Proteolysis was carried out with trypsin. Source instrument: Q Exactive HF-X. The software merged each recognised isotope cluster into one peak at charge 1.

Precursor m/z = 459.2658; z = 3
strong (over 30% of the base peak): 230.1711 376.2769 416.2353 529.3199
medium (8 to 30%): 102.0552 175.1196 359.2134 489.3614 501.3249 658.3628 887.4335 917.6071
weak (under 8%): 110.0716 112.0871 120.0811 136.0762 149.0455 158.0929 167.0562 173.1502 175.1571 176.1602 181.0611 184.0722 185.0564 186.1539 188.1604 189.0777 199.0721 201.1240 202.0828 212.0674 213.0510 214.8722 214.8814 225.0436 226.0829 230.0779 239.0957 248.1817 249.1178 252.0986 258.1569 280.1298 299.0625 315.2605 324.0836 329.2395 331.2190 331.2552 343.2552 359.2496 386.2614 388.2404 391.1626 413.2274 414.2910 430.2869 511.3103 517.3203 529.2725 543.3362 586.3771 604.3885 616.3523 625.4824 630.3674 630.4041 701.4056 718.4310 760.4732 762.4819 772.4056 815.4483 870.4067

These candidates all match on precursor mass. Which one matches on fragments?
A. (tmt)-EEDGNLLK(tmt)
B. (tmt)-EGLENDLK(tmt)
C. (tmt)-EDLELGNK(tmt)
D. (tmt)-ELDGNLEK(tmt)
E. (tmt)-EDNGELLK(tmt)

(tmt)-EGLENDLK(tmt), choice B. Tally of matched b and y ions: 4 for A, 10 for B, 2 for C, 2 for D and 4 for E.

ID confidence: 99%
Explained peaks: 102.0552 Imm-E, 202.0828 int(ND-CO), 230.0779 int(ND), 230.1711 tag ion, 331.2190 a(1), 359.2134 b(1), 359.2496 y(1)-NH3, 376.2769 y(1), 388.2404 a(2), 416.2353 b(2), 489.3614 y(2), 501.3249 a(3), 511.3103 b(3)-H2O, 529.3199 b(3), 586.3771 y(3)-H2O, 604.3885 y(3), 630.3674 a(4), 658.3628 b(4), 701.4056 y(4)-NH3, 718.4310 y(4), 772.4056 b(5), 870.4067 b(6)-NH3, 887.4335 b(6)